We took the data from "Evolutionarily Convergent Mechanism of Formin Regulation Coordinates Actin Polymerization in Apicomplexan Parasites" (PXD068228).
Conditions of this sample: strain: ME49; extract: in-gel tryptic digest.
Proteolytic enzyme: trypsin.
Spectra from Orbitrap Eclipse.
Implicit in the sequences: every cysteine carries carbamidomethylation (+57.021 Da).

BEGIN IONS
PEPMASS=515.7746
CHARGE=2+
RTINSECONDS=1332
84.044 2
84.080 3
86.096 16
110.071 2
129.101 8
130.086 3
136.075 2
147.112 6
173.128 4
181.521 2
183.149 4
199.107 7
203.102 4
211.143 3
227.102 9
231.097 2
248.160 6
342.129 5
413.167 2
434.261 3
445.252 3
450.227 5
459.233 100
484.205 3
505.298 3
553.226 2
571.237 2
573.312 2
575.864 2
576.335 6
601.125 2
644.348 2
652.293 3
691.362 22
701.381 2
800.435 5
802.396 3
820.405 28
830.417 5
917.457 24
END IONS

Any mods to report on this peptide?
No, there is none to report.

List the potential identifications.
1. IPEDAASVTK - near certain, 99%

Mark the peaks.
84.04 Imm-E-H2O, 84.08 Imm-K-NH3, 86.10 Imm-L/I, 129.10 y1-H2O, 130.09 y1-NH3, 147.11 y1, 183.15 a2, 199.11 int. PE-CO, 211.14 b2, 227.10 int. PE, 248.16 y2, 342.13 int. PED, 413.17 int. PEDA, 434.26 y4, 450.23 y9-H2O++, 459.23 y9++, 484.21 int. PEDAA, 505.30 y5, 571.24 int. PEDAAS, 576.34 y6, 691.36 y7, 802.40 y8-H2O, 820.41 y8, 917.46 y9

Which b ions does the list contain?
b2.

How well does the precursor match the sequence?
We calculate m/z 515.7744, so the error is +0.4 ppm.

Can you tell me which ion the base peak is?
m/z 459.233 represents y9++, namely the last 9 residues (PEDAASVTK), charge 2+.